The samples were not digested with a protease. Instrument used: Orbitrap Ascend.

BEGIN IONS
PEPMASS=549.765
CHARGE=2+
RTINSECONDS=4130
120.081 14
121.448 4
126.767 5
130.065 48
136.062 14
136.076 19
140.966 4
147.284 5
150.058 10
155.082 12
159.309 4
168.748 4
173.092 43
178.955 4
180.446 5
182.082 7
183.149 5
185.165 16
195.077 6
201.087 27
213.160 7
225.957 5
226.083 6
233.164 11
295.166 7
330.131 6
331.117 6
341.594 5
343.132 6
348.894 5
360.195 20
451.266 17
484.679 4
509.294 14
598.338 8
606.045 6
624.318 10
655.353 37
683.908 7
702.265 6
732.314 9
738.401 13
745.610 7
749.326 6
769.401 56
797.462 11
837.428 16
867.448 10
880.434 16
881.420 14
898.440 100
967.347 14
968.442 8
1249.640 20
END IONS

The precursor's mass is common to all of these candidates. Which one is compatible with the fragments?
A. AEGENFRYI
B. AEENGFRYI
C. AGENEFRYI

Final answer: B, AEENGFRYI.

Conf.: 0.99
Fragment annotation: 120.081 = Imm-F, 136.076 = Imm-Y, 173.092 = a2, 201.087 = b2, 295.166 = y2, 330.131 = b3, 451.266 = y3, 598.338 = y4, 655.353 = y5, 769.401 = y6, 880.434 = y7-H2O, 881.420 = y7-NH3, 898.440 = y7